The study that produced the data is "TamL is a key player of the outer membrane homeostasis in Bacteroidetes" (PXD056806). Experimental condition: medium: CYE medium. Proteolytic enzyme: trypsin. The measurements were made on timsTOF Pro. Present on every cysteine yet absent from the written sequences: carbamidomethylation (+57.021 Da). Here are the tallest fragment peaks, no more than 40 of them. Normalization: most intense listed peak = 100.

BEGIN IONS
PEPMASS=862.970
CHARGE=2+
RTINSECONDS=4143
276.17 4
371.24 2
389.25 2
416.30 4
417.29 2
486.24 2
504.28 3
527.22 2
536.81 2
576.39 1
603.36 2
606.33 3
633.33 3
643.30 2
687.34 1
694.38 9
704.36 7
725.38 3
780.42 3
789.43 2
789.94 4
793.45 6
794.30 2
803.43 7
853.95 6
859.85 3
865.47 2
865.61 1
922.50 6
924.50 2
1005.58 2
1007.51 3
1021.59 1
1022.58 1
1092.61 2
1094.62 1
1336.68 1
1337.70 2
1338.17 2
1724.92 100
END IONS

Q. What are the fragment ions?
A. b2 at 276.17; b3 at 389.25; y3 at 416.30; b4 at 504.28; b5 at 633.33; b6-NH3 at 687.34; y5 at 694.38; b6 at 704.36; y12++ at 725.38; y13-H2O++ at 780.42; y13++ at 789.43; y6 at 793.45; b7 at 803.43; parent-H2O++ at 853.95; y7 at 922.50; y9 at 1092.61; y11 at 1336.68; parent at 1724.92

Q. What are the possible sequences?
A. FKLDEAVEVYDKLR (0.99)

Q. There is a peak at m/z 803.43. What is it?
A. m/z: 803.43 | Ion: b7 | Description: the first 7 residues (FKLDEAV), charge 1+

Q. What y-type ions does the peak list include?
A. y3, y5, y6, y7, y9, y11, y12 and y13.

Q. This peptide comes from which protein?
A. alcohol dehydrogenase (SAMN05444388_11243, A0A1M5TUD4), residues 316 to 329.

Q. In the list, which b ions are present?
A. b2, b3, b4, b5, b6 and b7.